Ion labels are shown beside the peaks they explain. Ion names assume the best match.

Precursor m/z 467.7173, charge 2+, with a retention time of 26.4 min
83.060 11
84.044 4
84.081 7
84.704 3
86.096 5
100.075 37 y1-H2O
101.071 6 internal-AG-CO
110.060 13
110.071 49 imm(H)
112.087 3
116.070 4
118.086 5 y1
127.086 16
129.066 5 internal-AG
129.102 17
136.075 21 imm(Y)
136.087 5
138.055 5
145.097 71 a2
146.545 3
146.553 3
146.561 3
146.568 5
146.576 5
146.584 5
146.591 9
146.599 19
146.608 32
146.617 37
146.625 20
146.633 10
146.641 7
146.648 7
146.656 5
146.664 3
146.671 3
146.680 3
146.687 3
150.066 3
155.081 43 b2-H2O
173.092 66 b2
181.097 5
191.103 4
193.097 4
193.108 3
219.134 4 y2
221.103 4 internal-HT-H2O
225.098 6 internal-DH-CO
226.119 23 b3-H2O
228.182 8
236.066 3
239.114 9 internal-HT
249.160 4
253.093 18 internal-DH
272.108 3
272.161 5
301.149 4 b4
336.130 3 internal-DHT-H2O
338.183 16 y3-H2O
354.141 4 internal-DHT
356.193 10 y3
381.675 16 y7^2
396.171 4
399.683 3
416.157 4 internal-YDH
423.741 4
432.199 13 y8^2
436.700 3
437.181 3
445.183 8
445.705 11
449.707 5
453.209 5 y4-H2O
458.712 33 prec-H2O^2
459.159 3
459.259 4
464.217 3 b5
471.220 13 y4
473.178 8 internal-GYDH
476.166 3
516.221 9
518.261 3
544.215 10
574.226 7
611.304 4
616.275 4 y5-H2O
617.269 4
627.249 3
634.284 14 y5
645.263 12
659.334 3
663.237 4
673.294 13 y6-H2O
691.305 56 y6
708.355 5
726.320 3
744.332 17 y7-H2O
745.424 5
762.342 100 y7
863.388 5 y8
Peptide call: ATAGYDHTV - 0.99
PTMs: none | Monoisotopic mass: 933.4192 Da | Mass error: +0.9 ppm | Cleavages seen: 8 of 8 | Protein's organism: Homo sapiens | Neutral mass: 933.420 Da | Order taken from the database: none

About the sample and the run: Species of origin: Homo sapiens. Experimental condition: run type: fraction series; strain: SK-N-MC expressing HLA-A*02:01; material: cells; health: Ewing sarcoma; treatment: interferon gamma; dose: 100 IU/mL; time: 24 h; extract: HLA class I peptides (bb7.2 immunoprecipitation); fraction: 9. Was there a digestion step? No, the peptides were measured without protease treatment. Spectra were recorded on Orbitrap Fusion using HCD fragmentation.